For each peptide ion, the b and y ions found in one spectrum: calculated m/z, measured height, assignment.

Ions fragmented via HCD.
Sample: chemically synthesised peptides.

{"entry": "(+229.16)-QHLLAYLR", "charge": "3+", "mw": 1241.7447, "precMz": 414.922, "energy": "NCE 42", "mz": [175.12,226.14,248.15,288.20,304.69,358.23,451.27,495.29,522.30,608.37,635.39,748.47], "i": [34,5,13,5,4,100,7,64,28,3,22,3], "assignment": ["y1","y3(2+)","b2(2+)","y2","b3(2+)","b1","y3","b2","y4","b3","y5","y6"]}

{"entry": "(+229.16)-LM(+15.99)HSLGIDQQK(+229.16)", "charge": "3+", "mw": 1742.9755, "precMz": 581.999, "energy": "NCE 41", "mz": [314.18,343.25,357.69,376.28,414.24,442.75,490.29,504.33,515.81,556.80,627.35,632.39,714.38,747.42,827.46,860.50,884.49,917.53,1030.61], "i": [67,34,71,100,6,32,49,58,3,3,23,47,13,55,3,8,10,21,5], "assignment": ["b3(2+)","b1","b4(2+)","y1","b5(2+)","b6(2+)","b2","y2","y7(2+)","b8(2+)","b3","y3","b4","y4","b5","y5","b6","y6","y7"]}

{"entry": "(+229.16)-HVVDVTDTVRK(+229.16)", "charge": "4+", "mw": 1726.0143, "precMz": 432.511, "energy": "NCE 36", "mz": [184.12,233.65,283.19,316.23,340.70,366.75,367.23,376.28,424.26,466.30,474.79,524.32,565.37,581.84,631.37,680.39,680.90,847.52,948.57], "i": [11,5,1,2,11,30,100,10,7,42,25,34,3,70,19,12,1,1,2], "assignment": ["b1(2+)","b2(2+)","b3(2+)","y3(2+)","b4(2+)","y4(2+)","b1","y1","y5(2+)","b2","y6(2+)","y7(2+)","b3","y8(2+)","y9(2+)","b4","y10(2+)","y5","y6"]}

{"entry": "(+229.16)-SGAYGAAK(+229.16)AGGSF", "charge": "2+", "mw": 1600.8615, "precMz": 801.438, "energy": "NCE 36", "mz": [317.20,374.22,445.26,582.84,608.32,618.36,646.87,665.35,675.38,718.90,736.38,795.46,807.42,866.49,937.53,994.55,1157.62,1228.65,1285.67], "i": [41,31,71,100,42,38,38,28,27,39,53,36,31,36,14,45,23,9,29], "assignment": ["b1","b2","b3","b8(2+)","b4","b9(2+)","b10(2+)","b5","b11(2+)","b12(2+)","b6","y6","b7","y7","y8","y9","y10","y11","y12"]}

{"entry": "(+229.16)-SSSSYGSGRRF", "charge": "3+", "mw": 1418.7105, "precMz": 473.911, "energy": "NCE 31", "mz": [166.09,268.16,311.67,317.20,322.19,340.19,421.72,465.23,491.27,508.75,549.77,552.27,578.30,679.36,741.36,798.38,885.42], "i": [1,2,2,3,4,3,6,4,26,5,10,11,100,5,8,8,1], "assignment": ["y1","y4(2+)","y5(2+)","b1","y2","y6(2+)","y7(2+)","y8(2+)","b3","y9(2+)","b9(2+)","y10(2+)","b4","y6","b5","b6","b7"]}

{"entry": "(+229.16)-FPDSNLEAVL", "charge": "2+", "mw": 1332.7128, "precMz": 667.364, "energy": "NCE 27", "mz": [132.10,231.17,302.21,377.24,589.32,676.35,790.39,903.48,1032.52,1103.56,1202.63], "i": [4,31,4,12,15,12,100,29,29,83,2], "assignment": ["y1","y2","y3","b1","b3","b4","b5","b6","b7","b8","b9"]}

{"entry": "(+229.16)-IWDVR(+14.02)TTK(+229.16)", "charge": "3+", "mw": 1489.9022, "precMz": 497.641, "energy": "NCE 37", "mz": [343.25,376.28,424.28,477.32,529.33,574.83,578.37,644.36,743.43], "i": [7,3,100,4,3,2,9,39,1], "assignment": ["b1","y1","y5(2+)","y2","b2","y7(2+)","y3","b3","b4"]}